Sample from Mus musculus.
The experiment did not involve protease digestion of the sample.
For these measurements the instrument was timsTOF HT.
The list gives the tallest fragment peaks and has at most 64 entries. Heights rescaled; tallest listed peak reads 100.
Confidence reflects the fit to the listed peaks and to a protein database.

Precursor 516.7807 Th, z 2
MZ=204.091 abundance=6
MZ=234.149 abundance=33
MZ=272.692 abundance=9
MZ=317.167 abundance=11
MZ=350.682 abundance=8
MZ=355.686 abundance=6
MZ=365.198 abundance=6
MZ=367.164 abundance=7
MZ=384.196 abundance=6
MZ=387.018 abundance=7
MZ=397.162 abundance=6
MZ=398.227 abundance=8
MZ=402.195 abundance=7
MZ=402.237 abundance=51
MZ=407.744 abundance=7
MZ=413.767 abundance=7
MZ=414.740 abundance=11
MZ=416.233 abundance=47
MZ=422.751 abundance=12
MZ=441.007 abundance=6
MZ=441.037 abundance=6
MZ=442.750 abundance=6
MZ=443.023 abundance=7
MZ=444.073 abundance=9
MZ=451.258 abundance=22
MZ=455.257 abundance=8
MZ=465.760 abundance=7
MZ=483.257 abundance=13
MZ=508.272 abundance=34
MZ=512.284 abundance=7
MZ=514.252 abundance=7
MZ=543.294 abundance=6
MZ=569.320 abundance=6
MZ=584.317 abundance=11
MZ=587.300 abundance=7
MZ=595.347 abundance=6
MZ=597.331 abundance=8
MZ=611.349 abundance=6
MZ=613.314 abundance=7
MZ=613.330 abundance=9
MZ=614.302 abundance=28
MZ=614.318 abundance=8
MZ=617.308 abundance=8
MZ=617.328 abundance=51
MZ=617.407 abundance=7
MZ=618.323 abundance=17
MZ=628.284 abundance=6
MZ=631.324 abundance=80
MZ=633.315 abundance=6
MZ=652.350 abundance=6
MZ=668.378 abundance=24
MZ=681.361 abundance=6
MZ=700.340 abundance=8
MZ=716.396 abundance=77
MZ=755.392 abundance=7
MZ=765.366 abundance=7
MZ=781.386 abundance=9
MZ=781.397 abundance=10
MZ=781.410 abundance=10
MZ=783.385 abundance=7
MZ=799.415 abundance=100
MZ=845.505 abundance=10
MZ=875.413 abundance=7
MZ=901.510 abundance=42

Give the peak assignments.
234.149: y2 +KS, 402.237: y4 +PA, 617.328: y6 +TN, 716.396: y7 +V, 422.751: y8 2+ +K, 901.510: y9 +G, 451.258: y9 2+, 317.167: b3 +MGK, 416.233: b4 +V, 631.324: b6 +TN, 799.415: b8 +PA, 442.750: y9-NH3 2+, 398.227: b4-H2O, 613.314: b6-H2O, 614.302: b6-NH3, 355.686: b7-H2O 2+, 781.397: b8-H2O, 455.257: b9-H2O 2+, 508.272: parent-NH3 2+

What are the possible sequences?
MGKVTNPAKS
Reliability: firm
Also possible: n/a

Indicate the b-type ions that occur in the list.
b3, b4, b6 and b8.

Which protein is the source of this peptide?
Heparin cofactor 2 (Serpind1, P49182), residues 469 to 478.